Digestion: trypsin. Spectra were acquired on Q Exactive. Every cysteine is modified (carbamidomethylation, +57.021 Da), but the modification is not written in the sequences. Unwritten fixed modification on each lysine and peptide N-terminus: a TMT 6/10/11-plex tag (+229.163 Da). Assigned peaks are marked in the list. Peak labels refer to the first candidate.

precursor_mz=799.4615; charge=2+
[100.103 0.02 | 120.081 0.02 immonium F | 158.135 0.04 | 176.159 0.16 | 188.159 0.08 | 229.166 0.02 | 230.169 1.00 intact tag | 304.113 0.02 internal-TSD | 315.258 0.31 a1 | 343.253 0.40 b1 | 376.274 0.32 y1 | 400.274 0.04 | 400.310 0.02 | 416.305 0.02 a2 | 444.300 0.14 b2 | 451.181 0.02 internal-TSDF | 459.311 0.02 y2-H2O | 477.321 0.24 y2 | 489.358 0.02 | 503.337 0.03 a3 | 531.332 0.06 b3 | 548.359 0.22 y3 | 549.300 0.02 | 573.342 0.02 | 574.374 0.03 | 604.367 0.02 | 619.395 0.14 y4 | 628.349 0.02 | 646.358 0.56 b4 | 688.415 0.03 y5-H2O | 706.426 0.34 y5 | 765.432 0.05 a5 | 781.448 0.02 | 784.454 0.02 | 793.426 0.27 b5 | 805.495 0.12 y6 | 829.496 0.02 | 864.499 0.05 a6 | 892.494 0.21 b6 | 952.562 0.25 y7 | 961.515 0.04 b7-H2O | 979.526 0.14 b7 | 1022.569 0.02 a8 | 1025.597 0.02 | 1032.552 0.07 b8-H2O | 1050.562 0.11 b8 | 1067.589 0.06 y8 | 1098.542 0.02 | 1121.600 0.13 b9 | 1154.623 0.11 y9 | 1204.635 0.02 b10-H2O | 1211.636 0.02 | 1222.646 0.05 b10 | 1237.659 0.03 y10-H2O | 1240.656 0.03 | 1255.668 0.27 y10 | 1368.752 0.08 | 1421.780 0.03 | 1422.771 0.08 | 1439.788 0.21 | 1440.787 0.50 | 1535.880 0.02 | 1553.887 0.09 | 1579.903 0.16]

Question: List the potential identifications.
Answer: ITSDFVSAATK (0.99)

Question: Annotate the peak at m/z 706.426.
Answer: Ion: y5. m/z: 706.426. Corresponds to the last 5 residues (SAATK), charge 1+.

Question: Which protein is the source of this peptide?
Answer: Clu domain-containing protein (NEMVEDRAFT_v1g60050, A7RFD0), residues 324 to 334.

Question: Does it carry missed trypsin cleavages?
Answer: It has none.